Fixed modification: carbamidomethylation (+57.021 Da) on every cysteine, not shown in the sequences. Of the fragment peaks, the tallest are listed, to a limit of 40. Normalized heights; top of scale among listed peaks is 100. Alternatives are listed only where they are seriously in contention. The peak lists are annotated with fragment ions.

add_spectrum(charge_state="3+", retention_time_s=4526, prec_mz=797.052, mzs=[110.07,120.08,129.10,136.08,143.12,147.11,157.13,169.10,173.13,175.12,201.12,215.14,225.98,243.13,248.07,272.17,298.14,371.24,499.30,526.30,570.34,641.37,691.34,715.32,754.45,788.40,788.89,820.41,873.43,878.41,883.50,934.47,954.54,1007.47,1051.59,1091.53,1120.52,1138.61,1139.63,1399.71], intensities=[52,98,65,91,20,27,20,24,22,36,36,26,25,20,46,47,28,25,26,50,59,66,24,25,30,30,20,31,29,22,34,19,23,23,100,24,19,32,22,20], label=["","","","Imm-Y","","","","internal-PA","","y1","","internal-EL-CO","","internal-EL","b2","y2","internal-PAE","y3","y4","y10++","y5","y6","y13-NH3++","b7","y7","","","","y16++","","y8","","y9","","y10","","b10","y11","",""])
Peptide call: SCPELGAYLEMSPAELAAQVPR - probable, 90%
Modifications: only the fixed ones
Formula: C103H165N27O34S2
Calculated monoisotopic mass: 2388.1454 Da
Stretches of unproven order: S1-C2, P3-G6, Y8-E10

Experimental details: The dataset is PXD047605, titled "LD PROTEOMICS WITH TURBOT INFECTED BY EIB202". Taxonomy: Scophthalmus maximus. Experimental condition: material: liver lipid droplets; time: 48 hours post-injection; treatment: PBS injection (control). The protease here was trypsin. Acquired on Q Exactive HF with HCD.